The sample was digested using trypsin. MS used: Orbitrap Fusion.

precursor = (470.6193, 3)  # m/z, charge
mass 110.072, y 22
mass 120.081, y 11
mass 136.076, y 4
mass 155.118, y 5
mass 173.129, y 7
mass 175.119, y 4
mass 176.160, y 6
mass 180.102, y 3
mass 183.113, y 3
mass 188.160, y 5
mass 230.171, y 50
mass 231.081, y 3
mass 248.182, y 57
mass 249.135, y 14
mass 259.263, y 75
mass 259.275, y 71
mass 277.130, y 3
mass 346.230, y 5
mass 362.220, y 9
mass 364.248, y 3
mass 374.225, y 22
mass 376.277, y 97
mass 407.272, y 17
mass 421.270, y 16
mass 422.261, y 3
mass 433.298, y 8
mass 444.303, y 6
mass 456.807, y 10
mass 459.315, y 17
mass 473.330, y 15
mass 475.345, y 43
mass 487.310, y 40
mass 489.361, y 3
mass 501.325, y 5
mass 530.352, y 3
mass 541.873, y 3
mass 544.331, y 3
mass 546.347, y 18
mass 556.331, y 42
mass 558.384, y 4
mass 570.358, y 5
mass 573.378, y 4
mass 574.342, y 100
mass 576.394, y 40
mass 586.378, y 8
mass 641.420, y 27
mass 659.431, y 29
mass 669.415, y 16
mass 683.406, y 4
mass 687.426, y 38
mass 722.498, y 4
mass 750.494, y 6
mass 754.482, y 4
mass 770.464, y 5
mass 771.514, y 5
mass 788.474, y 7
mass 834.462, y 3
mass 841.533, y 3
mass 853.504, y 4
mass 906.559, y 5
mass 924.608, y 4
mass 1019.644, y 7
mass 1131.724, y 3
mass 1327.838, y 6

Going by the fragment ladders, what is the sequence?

A neutral mass of 1408.836 Da follows from the precursor at m/z 470.6193 with charge 3+.

y ladder (C-terminus first), start = water + proton (19.018):
y1 376.277: +357.259 = K(+229.16)
y2 475.345: +99.068 = V
y3 576.394: +101.049 = T
Final y -> MH+: 833.45 = an unassigned stretch

Series: b; read from: N-terminus; start: a proton (1.007):
b2 374.225: +373.218 = a gap consistent with G + S, after taking off the terminal +229.16
b3 487.310: +113.085 = L/I
b4 574.342: +87.032 = S
b5 687.426: +113.084 = L/I
b6 834.462: +147.036 = M(+15.99)
MH+ minus water minus the last b ion: 557.37 = an unassigned stretch

Partial sequence: [373.218]LSLM(+15.99)TVK(+229.16). L = Leu or Ile.

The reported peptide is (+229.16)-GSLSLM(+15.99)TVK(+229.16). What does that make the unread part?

(+229.16)-GS accounts for the 373.218 gap (calc. 373.216).
Whole peptide: calculated 1408.837 Da, measured 1408.836.

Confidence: 99%
What each peak is: intact tag 230.17 | a2 346.23 | y4++ 362.22 | b2 374.23 | y1 376.28 | a3 459.32 | y2 475.35 | b3 487.31 | a4 546.35 | b4-H2O 556.33 | y3-H2O 558.38 | b4 574.34 | y3 576.39 | a5 659.43 | b5-H2O 669.42 | b5 687.43 | b6-CH4SO 770.46 | b6 834.46